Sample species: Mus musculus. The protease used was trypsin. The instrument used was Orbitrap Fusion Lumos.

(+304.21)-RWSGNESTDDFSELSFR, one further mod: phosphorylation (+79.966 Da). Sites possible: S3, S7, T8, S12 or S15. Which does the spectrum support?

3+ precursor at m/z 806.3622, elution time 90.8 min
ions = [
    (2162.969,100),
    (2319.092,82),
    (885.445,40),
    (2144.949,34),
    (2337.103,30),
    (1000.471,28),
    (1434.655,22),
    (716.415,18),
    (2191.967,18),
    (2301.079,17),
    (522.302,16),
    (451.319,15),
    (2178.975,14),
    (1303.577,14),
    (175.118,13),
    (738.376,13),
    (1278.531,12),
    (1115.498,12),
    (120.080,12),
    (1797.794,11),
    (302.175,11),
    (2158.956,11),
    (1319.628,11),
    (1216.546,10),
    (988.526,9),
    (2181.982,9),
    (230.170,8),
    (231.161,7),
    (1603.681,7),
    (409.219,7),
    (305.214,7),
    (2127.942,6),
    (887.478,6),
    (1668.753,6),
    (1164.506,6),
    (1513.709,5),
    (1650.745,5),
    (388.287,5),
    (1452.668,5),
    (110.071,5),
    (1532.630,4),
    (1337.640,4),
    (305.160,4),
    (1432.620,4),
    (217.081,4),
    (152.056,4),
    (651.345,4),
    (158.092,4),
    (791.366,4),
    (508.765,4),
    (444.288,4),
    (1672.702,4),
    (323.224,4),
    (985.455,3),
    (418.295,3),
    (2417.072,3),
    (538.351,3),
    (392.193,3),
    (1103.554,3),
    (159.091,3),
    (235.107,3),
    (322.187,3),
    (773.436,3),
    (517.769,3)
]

The site is S3, that is, (+304.21)-RWS(+79.97)GNESTDDFSELSFR. The modification must be on S3, not on S7, to fit y11 at 1303.577, y12 at 1432.620 and y14 at 1603.681. Judged by y10 at 1216.546, y11 at 1303.577 and y14 at 1603.681, the fit is to S3 and not to T8. A modification at S3 accounts for y7 at 885.445, y8 at 1000.471 and y11 at 1303.577, whereas one at S12 does not.

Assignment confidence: very high, 99%
Fragment annotation: 120.080 immonium F, 158.092 y1-NH3, 159.091 immonium W, 175.118 y1, 217.081 int. ES, 231.161 b1++, 235.107 int. FS, 305.160 y2-NH3, 305.214 tag ion, 322.187 y2, 392.193 y3-NH3, 409.219 y3, 508.765 b6-H3PO4++, 522.302 y4, 651.345 y5, 716.415 b3-H3PO4, 738.376 y6, 773.436 b4-H3PO4, 791.366 b11-H3PO4++, 885.445 y7, 887.478 b5-H3PO4, 985.455 b5, 1000.471 y8, 1103.554 b7-H3PO4, 1115.498 y9, 1216.546 y10, 1303.577 y11, 1319.628 b9-H3PO4, 1432.620 y12, 1434.655 b10-H3PO4, 1532.630 b10, 1603.681 y14, 1668.753 b12-H3PO4, 1672.702 y15-H3PO4, 1797.794 b13-H3PO4, 2417.072 prec